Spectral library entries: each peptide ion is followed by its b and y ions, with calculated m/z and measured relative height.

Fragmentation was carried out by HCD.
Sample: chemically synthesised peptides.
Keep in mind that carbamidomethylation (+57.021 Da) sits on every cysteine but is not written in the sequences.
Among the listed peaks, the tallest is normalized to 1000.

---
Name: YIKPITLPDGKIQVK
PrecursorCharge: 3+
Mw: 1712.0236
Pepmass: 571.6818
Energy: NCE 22
mz_array: [147.113, 277.155, 336.724, 358.721, 374.240, 405.250, 415.263, 442.764, 487.324, 499.306, 549.830, 654.898, 672.440, 716.434, 718.945, 775.487, 783.966, 787.467, 829.518, 884.520, 1041.598]
intensity_array: [71, 119, 214, 48, 24, 48, 71, 976, 48, 71, 48, 1000, 71, 214, 548, 48, 48, 95, 357, 524, 71]
ion: ["y1", "b2", "y6^2", "b6^2", "y3", "b3", "b7^2", "y8^2", "y4", "y9^2", "y10^2", "y12^2", "y6", "b6", "y13^2", "y14^2", "b14^2", "y7", "b7", "y8", "b9"]

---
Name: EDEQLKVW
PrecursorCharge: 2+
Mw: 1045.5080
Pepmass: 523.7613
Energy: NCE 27
mz_array: [205.097, 245.077, 304.166, 337.205, 374.119, 401.727, 432.261, 502.178, 545.345, 615.262, 673.403, 802.446, 842.425, 917.473]
intensity_array: [1000, 130, 290, 10, 30, 30, 390, 50, 320, 90, 120, 120, 230, 50]
ion: ["y1", "b2", "y2", "y5^2", "b3", "y6^2", "y3", "b4", "y4", "b5", "y5", "y6", "b7", "y7"]

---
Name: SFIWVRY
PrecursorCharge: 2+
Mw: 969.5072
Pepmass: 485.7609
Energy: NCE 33
mz_array: [182.081, 235.108, 338.182, 348.192, 368.711, 437.251, 623.330, 633.340, 736.414]
intensity_array: [140, 300, 50, 30, 30, 250, 1000, 30, 740]
ion: ["y1", "b2", "y2", "b3", "y5^2", "y3", "y4", "b5", "y5"]

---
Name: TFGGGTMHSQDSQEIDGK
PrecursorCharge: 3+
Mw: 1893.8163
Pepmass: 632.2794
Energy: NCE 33
mz_array: [147.113, 204.134, 249.123, 319.161, 432.245, 561.288, 622.281, 687.801, 689.346, 738.325, 766.836, 776.378, 795.347, 823.857, 891.405, 897.392, 1019.464, 1106.496, 1243.555]
intensity_array: [256, 539, 282, 410, 179, 103, 205, 51, 51, 77, 51, 179, 128, 1000, 103, 128, 51, 282, 128]
ion: ["y1", "y2", "b2", "y3", "y4", "y5", "y11^2", "y12^2", "y6", "y13^2", "y14^2", "y7", "y15^2", "y16^2", "y8", "y17^2", "y9", "y10", "y11"]